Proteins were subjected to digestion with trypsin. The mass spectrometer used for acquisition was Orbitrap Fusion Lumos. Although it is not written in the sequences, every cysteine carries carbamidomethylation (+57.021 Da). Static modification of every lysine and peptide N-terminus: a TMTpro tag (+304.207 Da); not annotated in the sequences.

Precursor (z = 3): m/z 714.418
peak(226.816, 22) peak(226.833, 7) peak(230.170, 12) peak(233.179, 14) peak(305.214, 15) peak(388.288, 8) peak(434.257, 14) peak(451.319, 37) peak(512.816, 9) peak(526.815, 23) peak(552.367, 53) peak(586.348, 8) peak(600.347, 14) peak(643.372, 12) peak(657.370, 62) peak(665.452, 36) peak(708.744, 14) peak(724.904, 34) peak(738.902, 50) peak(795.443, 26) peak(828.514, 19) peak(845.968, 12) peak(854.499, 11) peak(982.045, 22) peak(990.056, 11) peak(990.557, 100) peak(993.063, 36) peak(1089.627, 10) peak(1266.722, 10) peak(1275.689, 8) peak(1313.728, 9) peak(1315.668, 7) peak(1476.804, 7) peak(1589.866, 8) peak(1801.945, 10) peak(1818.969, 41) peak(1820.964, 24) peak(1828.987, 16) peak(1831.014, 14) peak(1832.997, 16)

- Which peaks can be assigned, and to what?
  intact tag = 305.214 | b1 = 434.257 | y1 = 451.319 | b4^2 = 526.815 | y2 = 552.367 | b5^2 = 600.347 | b6^2 = 657.370 | y3 = 665.452 | parent-17^3 = 708.744 | b7^2 = 738.902 | b8^2 = 795.443 | y4 = 828.514 | b9^2 = 845.968 | y9^2 = 854.499 | y6 = 1089.627 | y8 = 1275.689 | b6 = 1313.728 | b7 = 1476.804 | b8 = 1589.866

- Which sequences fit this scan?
  EKGEFNYLTK, probability 0.99

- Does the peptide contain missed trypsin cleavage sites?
  1, namely after K2.